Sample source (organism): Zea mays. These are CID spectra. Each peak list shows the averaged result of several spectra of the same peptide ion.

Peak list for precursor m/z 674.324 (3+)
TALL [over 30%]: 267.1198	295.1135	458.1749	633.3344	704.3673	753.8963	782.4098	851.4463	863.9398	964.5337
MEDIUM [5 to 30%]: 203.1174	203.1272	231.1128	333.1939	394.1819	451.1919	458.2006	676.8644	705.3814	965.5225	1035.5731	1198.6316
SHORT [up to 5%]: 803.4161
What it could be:
* M[Oxidation]FYGPGGPYALFAGKDASR (0.99)
Mods: oxidation on M1
Intensity explained: 95%
Residues the ladder does not order: M1-F2, G7-P8, G14-D16, A17-R19
Peak assignments: [(333.19, "y3"), (633.33, "y6"), (704.37, "y7"), (851.45, "y8"), (964.53, "y9"), (1035.57, "y10"), (1198.63, "y11"), (676.86, "y13^2"), (705.38, "y14^2"), (753.90, "y15^2"), (782.41, "y16^2"), (863.94, "y17^2"), (295.11, "b2"), (458.17, "b3"), (231.11, "b2-CH4SO"), (394.18, "b3-CH4SO"), (267.12, "a2"), (965.52, "y9 isotope")]